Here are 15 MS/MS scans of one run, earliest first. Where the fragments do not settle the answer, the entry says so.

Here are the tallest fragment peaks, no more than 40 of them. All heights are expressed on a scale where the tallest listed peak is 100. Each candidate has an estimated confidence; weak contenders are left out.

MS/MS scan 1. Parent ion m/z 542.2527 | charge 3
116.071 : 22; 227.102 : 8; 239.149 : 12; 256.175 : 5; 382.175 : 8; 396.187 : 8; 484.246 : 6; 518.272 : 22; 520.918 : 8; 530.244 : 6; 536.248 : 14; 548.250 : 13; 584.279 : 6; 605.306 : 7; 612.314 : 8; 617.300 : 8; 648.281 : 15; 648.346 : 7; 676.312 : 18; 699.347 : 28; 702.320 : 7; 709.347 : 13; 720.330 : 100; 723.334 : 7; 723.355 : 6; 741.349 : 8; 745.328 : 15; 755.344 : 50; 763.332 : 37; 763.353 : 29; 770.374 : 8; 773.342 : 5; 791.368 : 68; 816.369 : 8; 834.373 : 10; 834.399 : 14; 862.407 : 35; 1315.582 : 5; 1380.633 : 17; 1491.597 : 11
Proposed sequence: VRFDSDAASQRM(+15.99)EP
Confidence: confident, 99%
Mass error: +3.2 ppm
Bonds covered: 11 of 13
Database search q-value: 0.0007
Observed mass: 1623.736 Da
Peak labels: 116.071 is y(1), 227.102 is y(2)-H2O, 239.149 is b(2)-NH3, 256.175 is b(2), 382.175 is y(6)^2+, 396.187 is b(7)^2+, 484.246 is y(4)-CH4SO, 518.272 is b(4), 520.918 is p-CH4SO^3+, 530.244 is y(4)-H2O, 536.248 is p-H2O^3+, 548.250 is y(4), 605.306 is b(5), 612.314 is y(5)-CH4SO, 617.300 is b(11)^2+, 676.312 is y(5), 699.347 is y(6)-CH4SO, 702.320 is b(6)-H2O, 720.330 is b(6), 745.328 is y(6)-H2O, 755.344 is b(13)^2+, 763.332 is y(6), 770.374 is y(7)-CH4SO, 791.368 is b(7), 816.369 is y(7)-H2O, 834.373 is y(7), 834.399 is a(8), 862.407 is b(8), 1380.633 is b(12)

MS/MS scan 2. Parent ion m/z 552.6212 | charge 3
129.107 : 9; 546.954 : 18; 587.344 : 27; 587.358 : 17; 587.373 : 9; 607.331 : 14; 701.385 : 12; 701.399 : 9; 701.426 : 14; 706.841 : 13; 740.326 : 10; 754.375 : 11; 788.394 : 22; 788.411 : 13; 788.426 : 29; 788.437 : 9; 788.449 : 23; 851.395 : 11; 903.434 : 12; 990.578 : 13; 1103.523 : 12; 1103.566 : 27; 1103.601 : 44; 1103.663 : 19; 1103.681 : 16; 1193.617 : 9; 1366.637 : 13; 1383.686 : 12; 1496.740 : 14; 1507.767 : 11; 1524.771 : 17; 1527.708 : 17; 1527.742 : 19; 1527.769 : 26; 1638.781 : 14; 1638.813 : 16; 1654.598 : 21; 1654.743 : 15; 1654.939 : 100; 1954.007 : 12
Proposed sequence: KGRFYTDSNGREIL
Confidence: probable, 90%
Mass error: -0.6 ppm
Bonds covered: 6 of 13
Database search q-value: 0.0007
Observed mass: 1654.842 Da
Peak labels: 546.954 is p-NH3^3+, 587.358 is y(5), 701.399 is y(6), 754.375 is b(13)-NH3^2+, 788.426 is y(7), 851.395 is b(7)-NH3, 903.434 is y(8), 1507.767 is b(13)-NH3, 1524.771 is b(13), 1527.742 is y(13)

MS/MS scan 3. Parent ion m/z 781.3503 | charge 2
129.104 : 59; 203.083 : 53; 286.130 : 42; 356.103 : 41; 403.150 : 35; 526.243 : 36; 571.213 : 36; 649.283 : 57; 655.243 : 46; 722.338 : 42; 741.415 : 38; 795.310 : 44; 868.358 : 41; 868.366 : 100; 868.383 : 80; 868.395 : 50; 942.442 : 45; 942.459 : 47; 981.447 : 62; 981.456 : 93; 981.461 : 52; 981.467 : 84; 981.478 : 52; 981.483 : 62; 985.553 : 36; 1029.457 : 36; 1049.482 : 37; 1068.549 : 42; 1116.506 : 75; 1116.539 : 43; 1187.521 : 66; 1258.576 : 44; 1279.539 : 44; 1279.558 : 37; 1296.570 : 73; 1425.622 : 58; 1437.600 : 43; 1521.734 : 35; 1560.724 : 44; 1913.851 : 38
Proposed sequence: MATAASSSSLEKSYE
Confidence: probable, 90%
Mass error: -7.5 ppm
Bonds covered: 7 of 14
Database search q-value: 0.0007
Observed mass: 1560.686 Da
Peak labels: 203.083 is b(2), 286.130 is b(3)-H2O, 526.243 is y(4), 942.442 is y(8), 1029.457 is y(9), 1116.506 is y(10), 1187.521 is y(11), 1258.576 is y(12)

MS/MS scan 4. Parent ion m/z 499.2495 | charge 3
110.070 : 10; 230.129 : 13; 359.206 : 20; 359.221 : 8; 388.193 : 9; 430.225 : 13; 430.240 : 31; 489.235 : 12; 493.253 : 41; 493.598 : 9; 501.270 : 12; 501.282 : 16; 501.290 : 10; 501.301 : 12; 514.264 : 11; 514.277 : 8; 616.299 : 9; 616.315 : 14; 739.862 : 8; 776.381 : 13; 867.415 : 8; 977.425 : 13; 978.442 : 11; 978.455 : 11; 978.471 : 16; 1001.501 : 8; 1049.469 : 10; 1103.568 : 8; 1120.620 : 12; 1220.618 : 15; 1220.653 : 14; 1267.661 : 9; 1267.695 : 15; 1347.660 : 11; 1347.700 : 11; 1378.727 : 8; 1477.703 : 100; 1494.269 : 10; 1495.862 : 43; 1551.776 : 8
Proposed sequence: QFVRFDSDAASPR
Confidence: probable, 90%
Mass error: +3.4 ppm
Bonds covered: 5 of 12
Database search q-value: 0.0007
Observed mass: 1494.727 Da
Peak labels: 359.206 is y(3), 388.193 is b(6)-H2O^2+, 430.240 is y(4), 489.235 is b(8)-H2O^2+, 493.253 is p-H2O^3+, 501.282 is y(5), 514.277 is b(4)-NH3, 616.299 is y(6), 776.381 is b(6)-NH3, 977.425 is b(8)-H2O, 978.442 is b(8)-NH3, 1049.469 is b(9)-NH3, 1103.568 is y(10)-H2O, 1220.618 is y(11)

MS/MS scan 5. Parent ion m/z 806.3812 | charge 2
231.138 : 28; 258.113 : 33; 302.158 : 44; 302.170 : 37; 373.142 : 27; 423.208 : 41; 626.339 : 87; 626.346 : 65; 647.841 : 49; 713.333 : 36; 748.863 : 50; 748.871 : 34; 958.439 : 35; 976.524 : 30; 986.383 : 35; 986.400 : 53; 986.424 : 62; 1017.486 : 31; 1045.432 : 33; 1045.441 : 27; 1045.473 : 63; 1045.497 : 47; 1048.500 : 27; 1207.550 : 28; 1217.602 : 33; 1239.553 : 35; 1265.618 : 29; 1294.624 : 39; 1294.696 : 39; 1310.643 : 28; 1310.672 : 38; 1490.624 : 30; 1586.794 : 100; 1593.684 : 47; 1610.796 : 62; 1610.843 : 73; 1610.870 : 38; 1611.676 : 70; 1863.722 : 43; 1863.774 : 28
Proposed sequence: DSDAASPRGEPRAPW
Confidence: probable, 90%
Mass error: +2.6 ppm
Bonds covered: 5 of 14
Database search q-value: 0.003
Observed mass: 1610.748 Da
Peak labels: 258.113 is int. DAA, 302.158 is y(2), 626.339 is y(5), 647.841 is y(12)^2+, 748.863 is y(14)^2+, 958.439 is a(10), 986.424 is b(10), 1048.500 is y(9)-NH3, 1239.553 is b(12), 1294.696 is y(12), 1310.643 is b(13)

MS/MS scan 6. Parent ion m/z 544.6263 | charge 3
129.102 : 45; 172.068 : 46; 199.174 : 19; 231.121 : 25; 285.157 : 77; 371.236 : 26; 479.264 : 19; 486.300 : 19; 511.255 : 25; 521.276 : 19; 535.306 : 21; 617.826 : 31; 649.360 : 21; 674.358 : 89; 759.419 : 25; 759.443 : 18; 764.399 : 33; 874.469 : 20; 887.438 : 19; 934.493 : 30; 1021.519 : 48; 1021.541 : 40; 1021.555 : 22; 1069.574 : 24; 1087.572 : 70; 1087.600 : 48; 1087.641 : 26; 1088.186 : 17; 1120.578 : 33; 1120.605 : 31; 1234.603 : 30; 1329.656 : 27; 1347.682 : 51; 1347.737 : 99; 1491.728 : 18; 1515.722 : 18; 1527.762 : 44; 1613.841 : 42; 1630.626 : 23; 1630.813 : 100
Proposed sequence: NGILNVSAVDKSTGKE
Confidence: confident, 99%
Mass error: +2.7 ppm
Bonds covered: 10 of 15
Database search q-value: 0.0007
Observed mass: 1630.857 Da
Peak labels: 172.068 is b(2), 285.157 is b(3), 511.255 is y(10)^2+, 521.276 is y(5), 617.826 is y(12)^2+, 649.360 is y(6), 674.358 is y(13)^2+, 759.419 is y(15)^2+, 764.399 is y(7), 934.493 is y(9), 1021.519 is y(10), 1120.578 is y(11), 1234.603 is y(12), 1329.656 is y(13)-H2O, 1347.737 is y(13)

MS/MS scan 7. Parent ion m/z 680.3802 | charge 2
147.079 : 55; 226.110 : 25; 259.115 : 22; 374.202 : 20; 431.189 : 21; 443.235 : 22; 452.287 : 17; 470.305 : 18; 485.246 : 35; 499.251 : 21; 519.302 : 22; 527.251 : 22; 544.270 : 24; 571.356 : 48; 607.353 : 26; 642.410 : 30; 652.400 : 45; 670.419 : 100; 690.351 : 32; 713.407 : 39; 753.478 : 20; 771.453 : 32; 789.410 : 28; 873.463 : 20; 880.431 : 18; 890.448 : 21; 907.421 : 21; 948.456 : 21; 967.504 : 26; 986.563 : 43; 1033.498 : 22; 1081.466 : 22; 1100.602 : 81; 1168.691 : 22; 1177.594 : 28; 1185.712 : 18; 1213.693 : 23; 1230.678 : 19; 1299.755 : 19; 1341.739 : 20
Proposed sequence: LDKLTVTSQNLQ
Confidence: confident, 99%
Mass error: +3.9 ppm
Bonds covered: 7 of 11
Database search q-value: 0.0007
Observed mass: 1358.746 Da
Peak labels: 147.079 is y(1), 374.202 is y(3), 431.189 is int. TSQN, 443.235 is int. SQNL, 452.287 is b(4)-H2O, 470.305 is b(4), 485.246 is y(4)-NH3, 571.356 is b(5), 607.353 is b(11)^2+, 652.400 is b(6)-H2O, 670.419 is b(6), 690.351 is y(6), 753.478 is b(7)-H2O, 771.453 is b(7), 789.410 is y(7), 873.463 is y(8)-NH3, 890.448 is y(8), 986.563 is b(9), 1100.602 is b(10), 1185.712 is a(11), 1213.693 is b(11)

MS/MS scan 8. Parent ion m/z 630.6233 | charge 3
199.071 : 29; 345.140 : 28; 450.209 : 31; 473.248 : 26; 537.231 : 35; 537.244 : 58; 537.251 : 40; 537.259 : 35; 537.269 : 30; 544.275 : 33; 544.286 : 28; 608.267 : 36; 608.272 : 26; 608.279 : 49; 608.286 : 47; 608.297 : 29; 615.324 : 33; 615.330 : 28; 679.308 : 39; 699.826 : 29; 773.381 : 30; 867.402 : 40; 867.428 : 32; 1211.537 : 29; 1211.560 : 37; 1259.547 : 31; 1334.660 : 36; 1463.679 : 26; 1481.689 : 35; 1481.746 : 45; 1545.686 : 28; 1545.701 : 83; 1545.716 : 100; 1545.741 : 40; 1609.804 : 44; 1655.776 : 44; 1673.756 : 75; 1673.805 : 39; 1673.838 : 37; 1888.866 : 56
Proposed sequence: DTQFVRFDSDAASQRM(+15.99)
Confidence: probable, 90%
Mass error: +5.7 ppm
Bonds covered: 7 of 15
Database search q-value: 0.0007
Observed mass: 1888.848 Da
Peak labels: 199.071 is b(2)-H2O, 345.140 is b(3), 450.209 is y(3), 473.248 is y(4)-CH4SO, 537.244 is y(4), 544.286 is y(5)-CH4SO, 608.279 is y(5), 615.324 is y(6)-CH4SO, 679.308 is y(6), 699.826 is y(12)^2+, 773.381 is y(13)^2+, 1211.537 is b(10), 1334.660 is y(12)-CH4SO, 1545.716 is y(13), 1655.776 is y(14)-H2O, 1673.756 is y(14)

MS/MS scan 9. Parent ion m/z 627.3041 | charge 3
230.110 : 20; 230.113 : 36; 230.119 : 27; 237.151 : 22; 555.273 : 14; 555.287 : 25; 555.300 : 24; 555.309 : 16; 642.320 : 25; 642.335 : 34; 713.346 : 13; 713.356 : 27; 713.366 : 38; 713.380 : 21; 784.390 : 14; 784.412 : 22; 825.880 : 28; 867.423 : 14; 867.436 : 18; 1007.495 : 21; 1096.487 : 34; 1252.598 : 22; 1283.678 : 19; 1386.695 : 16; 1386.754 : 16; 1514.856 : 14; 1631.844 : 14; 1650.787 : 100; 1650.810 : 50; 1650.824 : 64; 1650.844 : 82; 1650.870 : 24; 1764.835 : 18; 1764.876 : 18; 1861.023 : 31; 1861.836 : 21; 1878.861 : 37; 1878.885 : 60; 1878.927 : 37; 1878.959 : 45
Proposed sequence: TQFVRFDSDAASPRGEP
Confidence: probable, 90%
Mass error: +2.4 ppm
Bonds covered: 6 of 16
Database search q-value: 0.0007
Observed mass: 1878.890 Da
Peak labels: 230.113 is b(2), 555.287 is y(5), 642.320 is y(6), 713.356 is y(7), 784.390 is y(8), 1096.487 is b(9), 1650.787 is y(15), 1764.835 is b(16)

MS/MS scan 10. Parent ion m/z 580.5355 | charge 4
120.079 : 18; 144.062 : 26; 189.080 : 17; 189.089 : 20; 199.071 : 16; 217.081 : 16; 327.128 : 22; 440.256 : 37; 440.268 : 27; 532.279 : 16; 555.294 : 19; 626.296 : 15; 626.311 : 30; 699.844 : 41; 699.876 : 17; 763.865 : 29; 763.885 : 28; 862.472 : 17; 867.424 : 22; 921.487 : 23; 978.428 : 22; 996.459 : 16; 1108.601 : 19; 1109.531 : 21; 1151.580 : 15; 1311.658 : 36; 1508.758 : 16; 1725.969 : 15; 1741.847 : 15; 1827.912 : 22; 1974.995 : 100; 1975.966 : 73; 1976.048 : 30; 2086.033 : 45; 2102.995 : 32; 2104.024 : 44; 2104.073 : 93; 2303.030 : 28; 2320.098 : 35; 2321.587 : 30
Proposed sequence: DTQFVRFDSDAASPRGEPRAP
Confidence: probable, 90%
Mass error: +3.8 ppm
Bonds covered: 6 of 20
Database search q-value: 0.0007
Observed mass: 2318.113 Da
Peak labels: 120.079 is immonium F, 189.089 is a(2), 199.071 is b(2)-H2O, 217.081 is b(2), 327.128 is b(3)-H2O, 440.256 is y(4), 626.311 is y(6), 862.472 is y(8)-NH3, 867.424 is b(16)-NH3^2+, 1108.601 is y(11), 1827.912 is y(17), 1974.995 is y(18), 1975.966 is y(18) M+1, 2086.033 is y(19)-NH3, 2102.995 is y(19), 2104.024 is y(19) M+1

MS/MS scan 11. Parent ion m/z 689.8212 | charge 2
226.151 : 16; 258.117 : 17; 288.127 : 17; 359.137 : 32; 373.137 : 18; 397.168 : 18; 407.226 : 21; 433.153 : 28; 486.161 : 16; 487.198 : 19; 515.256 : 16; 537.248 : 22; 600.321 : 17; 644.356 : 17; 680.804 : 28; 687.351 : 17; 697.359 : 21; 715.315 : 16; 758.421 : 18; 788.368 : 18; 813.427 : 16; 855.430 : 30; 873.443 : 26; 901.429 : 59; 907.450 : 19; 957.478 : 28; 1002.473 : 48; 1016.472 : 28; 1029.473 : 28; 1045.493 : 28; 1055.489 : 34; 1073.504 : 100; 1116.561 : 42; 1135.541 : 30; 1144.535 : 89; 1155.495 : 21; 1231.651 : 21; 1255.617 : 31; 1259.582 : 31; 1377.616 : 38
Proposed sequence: NEDLRSWTAADT
Confidence: confident, 99%
Mass error: +8.5 ppm
Bonds covered: 8 of 11
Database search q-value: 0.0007
Observed mass: 1377.628 Da
Peak labels: 288.127 is y(3)-H2O, 537.248 is b(9)^2+, 680.804 is p-H2O^2+, 687.351 is a(6), 715.315 is b(6), 901.429 is b(7), 907.450 is y(8), 1002.473 is b(8), 1055.489 is b(9)-H2O, 1073.504 is b(9), 1116.561 is a(10), 1135.541 is y(10), 1144.535 is b(10), 1259.582 is b(11)

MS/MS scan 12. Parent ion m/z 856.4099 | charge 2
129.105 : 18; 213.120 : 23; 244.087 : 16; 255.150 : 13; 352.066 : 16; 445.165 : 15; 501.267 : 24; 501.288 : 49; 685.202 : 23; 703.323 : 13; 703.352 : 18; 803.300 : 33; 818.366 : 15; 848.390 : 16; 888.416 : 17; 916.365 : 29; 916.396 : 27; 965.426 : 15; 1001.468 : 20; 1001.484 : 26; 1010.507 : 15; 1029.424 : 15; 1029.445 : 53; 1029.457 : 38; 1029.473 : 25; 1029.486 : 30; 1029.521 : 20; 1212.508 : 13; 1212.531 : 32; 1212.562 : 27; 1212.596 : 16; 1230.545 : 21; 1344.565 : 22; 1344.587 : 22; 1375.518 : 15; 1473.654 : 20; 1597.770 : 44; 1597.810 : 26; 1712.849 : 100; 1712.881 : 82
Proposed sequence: DTQFVRFDSDAASPR
Confidence: probable, 90%
Mass error: +5.3 ppm
Bonds covered: 4 of 14
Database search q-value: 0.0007
Observed mass: 1710.805 Da
Peak labels: 255.150 is y(2)-NH3, 501.288 is y(5), 703.323 is y(7), 818.366 is y(8), 965.426 is y(9)

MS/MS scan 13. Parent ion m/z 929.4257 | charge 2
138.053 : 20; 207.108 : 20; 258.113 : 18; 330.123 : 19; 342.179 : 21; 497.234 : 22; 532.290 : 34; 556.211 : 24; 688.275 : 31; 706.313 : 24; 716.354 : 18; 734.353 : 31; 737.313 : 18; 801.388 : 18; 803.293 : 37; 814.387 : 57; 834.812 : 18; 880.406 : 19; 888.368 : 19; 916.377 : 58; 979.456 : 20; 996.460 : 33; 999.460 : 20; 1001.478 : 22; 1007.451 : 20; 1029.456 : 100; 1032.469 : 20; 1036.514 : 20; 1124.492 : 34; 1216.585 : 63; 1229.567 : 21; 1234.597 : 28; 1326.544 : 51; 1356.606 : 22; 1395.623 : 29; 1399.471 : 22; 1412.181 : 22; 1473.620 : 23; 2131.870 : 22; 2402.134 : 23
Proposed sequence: DDTQFVRFDSDAASQR
Confidence: probable, 90%
Mass error: +4.3 ppm
Bonds covered: 5 of 15
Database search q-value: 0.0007
Observed mass: 1856.837 Da
Peak labels: 258.113 is int. DAA, 532.290 is y(5), 688.275 is b(6)-H2O, 706.313 is b(6), 716.354 is y(7)-H2O, 734.353 is y(7), 814.387 is y(14)^2+, 979.456 is y(9)-NH3, 996.460 is y(9), 1124.492 is b(9), 1234.597 is y(11)-NH3, 1326.544 is b(11)

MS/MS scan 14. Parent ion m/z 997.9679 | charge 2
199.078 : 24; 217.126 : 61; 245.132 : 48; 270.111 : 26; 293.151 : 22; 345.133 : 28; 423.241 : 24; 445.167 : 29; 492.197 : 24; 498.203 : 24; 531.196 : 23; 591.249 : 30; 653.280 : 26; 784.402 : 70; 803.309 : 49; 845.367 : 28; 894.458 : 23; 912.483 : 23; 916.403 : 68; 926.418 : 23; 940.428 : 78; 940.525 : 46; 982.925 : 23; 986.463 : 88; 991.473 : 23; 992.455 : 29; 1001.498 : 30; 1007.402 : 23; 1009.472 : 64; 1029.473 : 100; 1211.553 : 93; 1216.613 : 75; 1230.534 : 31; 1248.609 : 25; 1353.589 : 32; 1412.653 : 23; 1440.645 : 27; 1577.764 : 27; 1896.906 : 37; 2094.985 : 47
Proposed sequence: DTQFVRFDSDAASPRGEP
Confidence: probable, 90%
Mass error: +4.1 ppm
Bonds covered: 8 of 17
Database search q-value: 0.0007
Observed mass: 1993.921 Da
Peak labels: 199.078 is b(2)-H2O, 345.133 is b(3), 492.197 is b(4), 784.402 is y(8), 894.458 is b(7), 940.428 is b(17)^2+, 986.463 is y(10), 991.473 is b(8)-H2O, 992.455 is b(8)-NH3, 1009.472 is b(8), 1211.553 is b(10), 1230.534 is y(12)-H2O, 1353.589 is b(12), 1412.653 is a(13), 1440.645 is b(13)

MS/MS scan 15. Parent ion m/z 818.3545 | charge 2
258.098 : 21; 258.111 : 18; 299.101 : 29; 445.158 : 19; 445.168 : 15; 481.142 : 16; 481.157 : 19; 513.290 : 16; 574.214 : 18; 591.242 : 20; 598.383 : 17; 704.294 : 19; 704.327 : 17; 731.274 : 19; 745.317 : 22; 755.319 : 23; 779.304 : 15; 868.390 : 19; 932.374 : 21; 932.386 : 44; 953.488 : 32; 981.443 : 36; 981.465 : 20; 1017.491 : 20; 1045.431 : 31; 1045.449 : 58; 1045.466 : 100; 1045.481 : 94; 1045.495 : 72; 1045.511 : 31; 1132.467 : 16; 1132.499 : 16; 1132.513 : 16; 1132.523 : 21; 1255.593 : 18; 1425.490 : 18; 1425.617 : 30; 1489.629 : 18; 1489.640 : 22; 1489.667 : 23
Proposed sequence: CGLQDSQKAGGAEDEQ
Confidence: possible, 55%
Also possible: FLNDTSAFDFSDEAG - unlikely, 10%
More than one peptide fits the precursor and some of the fragments.
Observed mass: 1634.694 Da
Peak labels (first sequence): 258.111 is y(2)-H2O, 574.214 is y(5)-NH3, 591.242 is y(5), 745.317 is b(15)^2+, 1017.491 is a(11), 1045.466 is b(11), 1489.629 is b(15)

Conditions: The biological source of the sample is Homo sapiens. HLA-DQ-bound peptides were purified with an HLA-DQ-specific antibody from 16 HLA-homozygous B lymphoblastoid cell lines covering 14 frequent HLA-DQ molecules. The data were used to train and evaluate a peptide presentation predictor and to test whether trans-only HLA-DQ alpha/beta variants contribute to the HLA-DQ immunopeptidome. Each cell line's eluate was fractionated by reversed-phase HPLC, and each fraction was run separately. Sample details: run type: fraction series; strain: IHW09031; material: HLA-homozygous B lymphoblastoid cells; medium: RPMI with 15% fetal bovine serum and sodium pyruvate; extract: HLA-DQ-bound peptides (SPVL3 antibody affinity eluate); fraction: RP-HPLC fraction 19. These peptides were analyzed without prior protease digestion. Run on TripleTOF 5600.